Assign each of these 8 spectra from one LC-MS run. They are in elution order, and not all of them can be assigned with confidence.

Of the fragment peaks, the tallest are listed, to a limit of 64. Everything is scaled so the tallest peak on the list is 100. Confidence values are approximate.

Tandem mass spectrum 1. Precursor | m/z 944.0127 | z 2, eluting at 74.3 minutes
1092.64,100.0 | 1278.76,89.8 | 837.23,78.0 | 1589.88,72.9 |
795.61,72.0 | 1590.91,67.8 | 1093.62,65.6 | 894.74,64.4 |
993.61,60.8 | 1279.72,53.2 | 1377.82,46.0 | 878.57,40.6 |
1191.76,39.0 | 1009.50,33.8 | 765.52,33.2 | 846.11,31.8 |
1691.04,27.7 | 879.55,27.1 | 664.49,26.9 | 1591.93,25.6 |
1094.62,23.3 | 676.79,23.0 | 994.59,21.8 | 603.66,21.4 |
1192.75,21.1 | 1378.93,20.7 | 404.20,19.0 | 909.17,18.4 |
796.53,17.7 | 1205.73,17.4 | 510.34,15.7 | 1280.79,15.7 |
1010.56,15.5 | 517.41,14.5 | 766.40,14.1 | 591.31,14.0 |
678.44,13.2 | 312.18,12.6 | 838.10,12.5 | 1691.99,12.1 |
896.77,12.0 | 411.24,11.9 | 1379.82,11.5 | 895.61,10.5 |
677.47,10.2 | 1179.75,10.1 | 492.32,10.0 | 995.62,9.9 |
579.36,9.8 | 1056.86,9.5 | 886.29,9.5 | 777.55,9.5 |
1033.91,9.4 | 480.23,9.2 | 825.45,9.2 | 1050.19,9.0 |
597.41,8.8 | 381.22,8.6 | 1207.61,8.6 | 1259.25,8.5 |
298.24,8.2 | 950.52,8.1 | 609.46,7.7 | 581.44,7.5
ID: VPTPDVSVVDLTFLAE[Carbamidomethyl]K, 65%
Measured neutral mass: 1886.011 Da
Peak identities:
b3+ 298.24
y3+ 404.20
b5-H2O+ 492.32
b5+ 510.34
y4+ 517.41
a6+ 581.44
b6-H2O+ 591.31
b6+ 609.46
y5+ 664.49
b7-H2O+ 678.44
y6+ 765.52
y6+ isotope 766.40
b8-H2O+ 777.55
y14++ or b8+ 795.61
y15++ 846.11
y7+ 878.57
y7+ isotope 879.55
y16++ 894.74
y8+ 993.61
y8+ isotope 994.59
b10+ 1009.50
b10+ isotope 1010.56
y9+ 1092.64
y9+ isotope 1093.62
y10+ 1191.76
y10+ isotope 1192.75
b12-H2O+ 1205.73
y11+ 1278.76
y11+ isotope 1279.72
y12+ 1377.82
y12+ isotope 1378.93
y14+ 1589.88
y14+ isotope 1590.91
y15+ 1691.04
y15+ isotope 1691.99

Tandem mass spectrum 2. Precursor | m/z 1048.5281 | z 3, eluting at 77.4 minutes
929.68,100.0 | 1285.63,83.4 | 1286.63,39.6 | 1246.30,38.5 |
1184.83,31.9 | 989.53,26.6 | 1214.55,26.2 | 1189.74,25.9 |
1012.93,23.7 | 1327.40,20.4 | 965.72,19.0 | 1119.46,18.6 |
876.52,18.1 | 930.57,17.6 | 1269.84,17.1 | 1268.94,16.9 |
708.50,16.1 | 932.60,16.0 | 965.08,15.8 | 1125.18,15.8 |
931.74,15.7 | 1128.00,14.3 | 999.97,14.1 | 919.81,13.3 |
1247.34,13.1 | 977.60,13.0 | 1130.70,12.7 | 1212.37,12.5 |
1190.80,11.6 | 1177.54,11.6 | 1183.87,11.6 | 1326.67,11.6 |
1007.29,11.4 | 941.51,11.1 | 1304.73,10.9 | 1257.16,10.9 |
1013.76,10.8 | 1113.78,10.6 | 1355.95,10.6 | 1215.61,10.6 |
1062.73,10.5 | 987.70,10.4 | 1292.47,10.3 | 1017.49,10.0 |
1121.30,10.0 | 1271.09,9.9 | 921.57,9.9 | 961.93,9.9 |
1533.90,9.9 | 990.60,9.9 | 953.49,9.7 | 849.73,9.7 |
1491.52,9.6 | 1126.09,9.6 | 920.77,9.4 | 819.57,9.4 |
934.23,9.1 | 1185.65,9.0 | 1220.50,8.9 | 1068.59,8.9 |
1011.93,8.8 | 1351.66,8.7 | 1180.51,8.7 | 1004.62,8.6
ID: AGHVTSVGDEGGFAPNLDNDEALDFVIAAIK at M+1, 90%
Modifications: none
Measured neutral mass: 3142.562 Da (M+1 peak)
Peak identities:
y8+ 876.52
y17++ 929.68
b10+ 953.49
y18++ 965.08
b20++ 977.60
y9+ 989.53
y9+ isotope 990.60
b22-H2O++ 1068.59
b23-H2O++ 1125.18
y11+ 1189.74
y11+ isotope 1190.80
b13+ 1214.55
b13+ isotope 1215.61
y24++ 1246.30
b14+ 1285.63
b14+ isotope 1286.63
y12+ 1304.73
y14+ 1533.90

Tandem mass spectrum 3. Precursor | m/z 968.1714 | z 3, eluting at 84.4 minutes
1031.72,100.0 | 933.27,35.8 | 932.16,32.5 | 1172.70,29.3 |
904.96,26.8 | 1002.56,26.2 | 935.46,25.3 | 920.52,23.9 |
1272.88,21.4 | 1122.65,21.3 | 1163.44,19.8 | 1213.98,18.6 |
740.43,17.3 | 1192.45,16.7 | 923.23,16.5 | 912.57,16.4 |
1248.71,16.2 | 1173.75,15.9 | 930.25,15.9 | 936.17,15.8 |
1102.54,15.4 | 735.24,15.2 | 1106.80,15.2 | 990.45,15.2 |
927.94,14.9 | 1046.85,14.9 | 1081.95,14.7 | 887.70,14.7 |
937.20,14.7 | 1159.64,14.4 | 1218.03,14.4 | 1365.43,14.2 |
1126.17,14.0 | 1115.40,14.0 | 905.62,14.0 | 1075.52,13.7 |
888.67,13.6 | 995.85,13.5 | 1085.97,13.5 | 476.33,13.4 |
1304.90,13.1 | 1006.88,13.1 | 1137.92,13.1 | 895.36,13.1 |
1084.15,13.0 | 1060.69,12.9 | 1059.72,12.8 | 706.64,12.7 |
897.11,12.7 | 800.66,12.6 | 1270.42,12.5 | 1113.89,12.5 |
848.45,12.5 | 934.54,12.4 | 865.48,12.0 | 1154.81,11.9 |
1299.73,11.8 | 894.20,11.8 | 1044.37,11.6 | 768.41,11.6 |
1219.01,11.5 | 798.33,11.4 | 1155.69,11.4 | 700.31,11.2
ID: ALSSAAQTTVEIDSLIEGIDFYTSITR at M+1, 85%
Modifications: none
Measured neutral mass: 2901.492 Da (M+1 peak)
Peak identities:
y4+ 476.33
y6+ 740.43
y15++ or b17++ 865.48
b18++ 894.20
b10-H2O+ 912.57
y8+ 1002.56
y10+ or b12+ 1172.70
b25-H2O++ 1304.90

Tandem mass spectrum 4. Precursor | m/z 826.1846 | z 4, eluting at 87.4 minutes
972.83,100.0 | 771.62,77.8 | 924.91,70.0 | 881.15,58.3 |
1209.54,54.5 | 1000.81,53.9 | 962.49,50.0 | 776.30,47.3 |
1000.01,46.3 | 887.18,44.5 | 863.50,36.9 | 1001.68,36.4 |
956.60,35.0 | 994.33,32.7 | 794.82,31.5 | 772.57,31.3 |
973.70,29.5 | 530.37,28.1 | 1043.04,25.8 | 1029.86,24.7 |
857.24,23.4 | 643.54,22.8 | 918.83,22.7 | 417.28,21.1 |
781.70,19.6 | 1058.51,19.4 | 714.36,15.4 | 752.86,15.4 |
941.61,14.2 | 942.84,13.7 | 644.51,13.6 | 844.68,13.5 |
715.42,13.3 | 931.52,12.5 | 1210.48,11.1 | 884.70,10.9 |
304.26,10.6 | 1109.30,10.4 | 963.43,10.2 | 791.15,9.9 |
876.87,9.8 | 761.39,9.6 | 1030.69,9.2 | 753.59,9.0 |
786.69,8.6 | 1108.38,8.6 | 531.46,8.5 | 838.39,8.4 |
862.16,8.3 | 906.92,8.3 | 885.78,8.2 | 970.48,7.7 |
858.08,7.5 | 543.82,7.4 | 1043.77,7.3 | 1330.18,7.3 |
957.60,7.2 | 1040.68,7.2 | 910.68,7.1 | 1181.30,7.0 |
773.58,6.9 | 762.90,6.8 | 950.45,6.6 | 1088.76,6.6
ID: KLADNC[Carbamidomethyl]TGLQ[Deamidated]GFLAFHAVGGGTGSGLGALLLER, 25% / KLADN[Deamidated]C[Carbamidomethyl]TGLQGFLAFHAVGGGTGSGLGALLLER, 20% / KLADNC[Carbamidomethyl]TGLQGFLAFHAVGGGTGSGLGALLLER at M+1, 5%
Measured neutral mass: 3300.709 Da
Peak identities (top candidate):
y2+ 304.26
y3+ 417.28
y4+ 530.37
y4+ isotope 531.46
y5+ 643.54
y6+ 714.36
y7-H2O+ 753.59
y7+ 771.62
y7+ isotope 772.57
b26+++ 844.68
b27+++ 863.50
y8+ 884.70
b28+++ 887.18
y19++ 906.92
y9+ 941.61
b18++ 972.83
b21++ 1058.51
b22++ 1109.30
b24++ 1181.30
b25++ 1209.54
b28++ 1330.18

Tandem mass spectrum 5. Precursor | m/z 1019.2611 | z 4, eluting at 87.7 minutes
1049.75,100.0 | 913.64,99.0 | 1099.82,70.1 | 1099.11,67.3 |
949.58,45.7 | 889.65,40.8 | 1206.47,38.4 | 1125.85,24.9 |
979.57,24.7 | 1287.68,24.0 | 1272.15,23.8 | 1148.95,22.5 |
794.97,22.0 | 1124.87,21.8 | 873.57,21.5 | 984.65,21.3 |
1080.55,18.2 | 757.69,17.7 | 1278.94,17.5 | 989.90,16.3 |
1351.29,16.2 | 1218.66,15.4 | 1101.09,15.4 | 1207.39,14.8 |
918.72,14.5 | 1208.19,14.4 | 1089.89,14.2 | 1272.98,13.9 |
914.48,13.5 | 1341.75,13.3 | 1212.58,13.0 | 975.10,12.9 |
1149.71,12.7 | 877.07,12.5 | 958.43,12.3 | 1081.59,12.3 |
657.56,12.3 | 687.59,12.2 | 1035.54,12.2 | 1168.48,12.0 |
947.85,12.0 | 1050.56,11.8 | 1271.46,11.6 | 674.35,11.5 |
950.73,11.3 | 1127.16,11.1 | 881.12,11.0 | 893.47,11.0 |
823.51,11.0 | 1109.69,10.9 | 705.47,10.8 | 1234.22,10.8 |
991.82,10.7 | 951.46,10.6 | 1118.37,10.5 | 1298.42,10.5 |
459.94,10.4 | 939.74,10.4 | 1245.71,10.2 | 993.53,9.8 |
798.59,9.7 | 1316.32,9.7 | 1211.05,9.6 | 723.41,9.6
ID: TIVMGVN[Deamidated]HTEYQASMDVVSNASC[Carbamidomethyl]TTNC[Carbamidomethyl]LAPLVHVLLK, 20% / TIVMGVNHTEYQASMDVVSN[Deamidated]ASC[Carbamidomethyl]TTNC[Carbamidomethyl]LAPLVHVLLK, 15% / TIVMGVNHTEYQASMDVVSNASC[Carbamidomethyl]TTNC[Carbamidomethyl]LAPLVHVLLK at M+1, 15% / TIVMGVNHTEYQ[Deamidated]ASMDVVSNASC[Carbamidomethyl]TTNC[Carbamidomethyl]LAPLVHVLLK, 15%
Measured neutral mass: 4073.015 Da
Peak identities (top candidate):
b13++ 723.41
b16++ 889.65
y16++ 913.64
y8+ 918.72
y19++ 1049.75
y20++ 1099.11
y21++ 1148.95
b22++ 1168.48
y22++ 1206.47
y11-NH3+ 1245.71

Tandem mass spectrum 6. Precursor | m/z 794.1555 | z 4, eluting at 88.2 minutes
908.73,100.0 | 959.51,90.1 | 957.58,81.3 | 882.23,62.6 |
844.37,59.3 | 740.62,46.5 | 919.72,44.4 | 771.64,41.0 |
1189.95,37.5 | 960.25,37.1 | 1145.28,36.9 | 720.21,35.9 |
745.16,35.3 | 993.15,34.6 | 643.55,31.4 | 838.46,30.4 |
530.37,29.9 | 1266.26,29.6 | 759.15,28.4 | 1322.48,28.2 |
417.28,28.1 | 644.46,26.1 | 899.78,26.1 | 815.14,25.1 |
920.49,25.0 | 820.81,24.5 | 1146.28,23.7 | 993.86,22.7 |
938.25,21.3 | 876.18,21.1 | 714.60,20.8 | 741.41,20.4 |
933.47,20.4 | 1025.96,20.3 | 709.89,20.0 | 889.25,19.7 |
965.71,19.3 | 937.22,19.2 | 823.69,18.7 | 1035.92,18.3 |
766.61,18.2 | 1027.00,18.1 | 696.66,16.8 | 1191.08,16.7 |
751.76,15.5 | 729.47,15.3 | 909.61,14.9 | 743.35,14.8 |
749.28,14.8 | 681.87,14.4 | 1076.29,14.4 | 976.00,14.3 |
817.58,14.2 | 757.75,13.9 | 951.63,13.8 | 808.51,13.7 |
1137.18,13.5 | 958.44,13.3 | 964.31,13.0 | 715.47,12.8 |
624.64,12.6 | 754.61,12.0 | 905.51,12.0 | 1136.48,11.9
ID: LADN[Deamidated]C[Carbamidomethyl]TGLQGFLAFHAVGGGTGSGLGALLLER, 50% / LADNC[Carbamidomethyl]TGLQ[Deamidated]GFLAFHAVGGGTGSGLGALLLER, 20%
These differ only in where the modification sits.
Measured neutral mass: 3172.593 Da
Peak identities (top candidate):
y3+ 417.28
y4+ 530.37
y5+ 643.55
y6+ 714.60
y7-NH3+ 754.61
y7+ 771.64
b17++ 908.73
b27++ 1266.26

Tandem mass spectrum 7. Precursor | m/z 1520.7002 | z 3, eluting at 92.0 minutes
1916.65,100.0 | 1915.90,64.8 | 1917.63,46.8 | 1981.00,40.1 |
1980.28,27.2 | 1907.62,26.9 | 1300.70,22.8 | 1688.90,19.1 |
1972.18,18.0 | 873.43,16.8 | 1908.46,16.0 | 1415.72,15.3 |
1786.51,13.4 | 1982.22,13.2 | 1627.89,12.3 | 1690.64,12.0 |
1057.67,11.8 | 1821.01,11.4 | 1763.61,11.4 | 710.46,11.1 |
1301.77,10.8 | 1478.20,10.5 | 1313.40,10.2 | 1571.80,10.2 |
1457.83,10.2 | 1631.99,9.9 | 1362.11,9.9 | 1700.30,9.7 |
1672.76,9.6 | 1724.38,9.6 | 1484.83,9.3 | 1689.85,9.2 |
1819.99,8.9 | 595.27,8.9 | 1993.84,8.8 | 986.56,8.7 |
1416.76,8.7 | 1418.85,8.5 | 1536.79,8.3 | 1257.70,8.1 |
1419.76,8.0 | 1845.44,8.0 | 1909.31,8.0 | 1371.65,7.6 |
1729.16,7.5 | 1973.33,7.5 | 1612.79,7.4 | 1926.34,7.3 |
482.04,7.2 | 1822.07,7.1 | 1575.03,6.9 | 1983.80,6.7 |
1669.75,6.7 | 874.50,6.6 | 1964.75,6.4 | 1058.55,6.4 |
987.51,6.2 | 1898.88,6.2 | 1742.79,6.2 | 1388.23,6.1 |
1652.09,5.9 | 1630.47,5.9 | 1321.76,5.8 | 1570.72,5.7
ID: VSDTVVEPYNTTLSVHQLVEN[Deamidated]ADEVMC[Carbamidomethyl]IDNEALYDIC[Carbamidomethyl]FR, 65% / VSDTVVEPYNTTLSVHQ[Deamidated]LVENADEVMC[Carbamidomethyl]IDNEALYDIC[Carbamidomethyl]FR, 25%
These differ only in where the modification sits.
Measured neutral mass: 4559.079 Da
Peak identities (top candidate):
y4+ 595.27
y5+ 710.46
y6+ 873.43
y6+ isotope 874.50
y7+ 986.56
y7+ isotope 987.51
y8+ 1057.67
y8+ isotope 1058.55
y10+ 1300.70
y10+ isotope 1301.77
b24++ 1321.76
y11+ 1415.72
y11+ isotope 1416.76
y24++ 1478.20
y27++ 1627.89
y13+ 1688.90
y13+ isotope 1689.85
y29++ 1729.16
y14+ 1819.99
y14+ isotope 1821.01
y32++ 1915.90
b35++ 1983.80

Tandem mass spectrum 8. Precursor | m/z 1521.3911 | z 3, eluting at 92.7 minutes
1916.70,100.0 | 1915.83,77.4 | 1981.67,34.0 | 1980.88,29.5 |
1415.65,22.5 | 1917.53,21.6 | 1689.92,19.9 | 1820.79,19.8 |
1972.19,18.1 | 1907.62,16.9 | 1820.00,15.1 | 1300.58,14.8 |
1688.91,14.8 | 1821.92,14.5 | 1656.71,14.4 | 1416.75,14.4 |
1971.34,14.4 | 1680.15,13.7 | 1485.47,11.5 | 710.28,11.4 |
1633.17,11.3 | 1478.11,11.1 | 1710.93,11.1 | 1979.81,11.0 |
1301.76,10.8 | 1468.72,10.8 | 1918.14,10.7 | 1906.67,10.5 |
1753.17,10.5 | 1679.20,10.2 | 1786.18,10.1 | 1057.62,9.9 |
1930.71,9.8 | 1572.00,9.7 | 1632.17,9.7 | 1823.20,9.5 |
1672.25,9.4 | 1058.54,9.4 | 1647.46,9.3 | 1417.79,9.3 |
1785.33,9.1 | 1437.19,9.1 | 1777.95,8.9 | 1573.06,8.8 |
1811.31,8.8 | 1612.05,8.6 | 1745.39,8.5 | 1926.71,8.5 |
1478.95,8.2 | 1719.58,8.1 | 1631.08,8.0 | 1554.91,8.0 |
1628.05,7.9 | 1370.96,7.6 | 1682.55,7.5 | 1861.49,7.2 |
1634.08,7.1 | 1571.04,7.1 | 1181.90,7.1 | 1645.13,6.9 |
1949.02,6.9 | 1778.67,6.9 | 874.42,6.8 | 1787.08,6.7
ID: VSDTVVEPYNTTLSVHQLVENADEVMC[Carbamidomethyl]IDNEALYDIC[Carbamidomethyl]FR at M+3, 35% / VSDTVVEPYNTTLSVHQLVEN[Deamidated]ADEVMC[Carbamidomethyl]IDNEALYDIC[Carbamidomethyl]FR at M+2, 35% / VSDTVVEPYNTTLSVHQ[Deamidated]LVENADEVMC[Carbamidomethyl]IDNEALYDIC[Carbamidomethyl]FR at M+2, 10% / VSDTVVEPYNTTLSVHQLVENADEVMC[Carbamidomethyl]IDN[Deamidated]EALYDIC[Carbamidomethyl]FR at M+2, 5%
Deamidation and a 13C precursor both add about 1 Da.
Measured neutral mass: 4561.151 Da (M+3 peak)
Peak identities (top candidate):
y5+ 710.28
y8+ 1057.62
y10+ 1300.58
y10+ isotope 1301.76
b25++ 1370.96
y11+ 1415.65
y11+ isotope 1416.75
y24-H2O++ 1468.72
y24++ 1478.11
y26++ 1571.04
y13+ 1688.91
y30++ 1785.33
y14+ 1820.00
y32++ 1915.83
b34-H2O++ 1916.70
y33++ 1979.81

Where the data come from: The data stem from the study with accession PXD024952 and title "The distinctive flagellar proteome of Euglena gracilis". Species sampled: Euglena gracilis. Flagella released by ethanol treatment and collected by differential centrifugation; pellicle isolated by sonication and sucrose gradient; whole cell lysate by sonication. Short in-gel SDS-PAGE with tryptic digest; nano LC-MS/MS on Orbitrap Velos Pro. Conditions of this sample: strain: Z1; medium: Hutner's medium; material: flagellar fraction. The enzyme used for digestion was trypsin. Setup: LTQ Orbitrap Velos, CID. Fragments were measured at unit resolution, so match them within 0.5 m/z.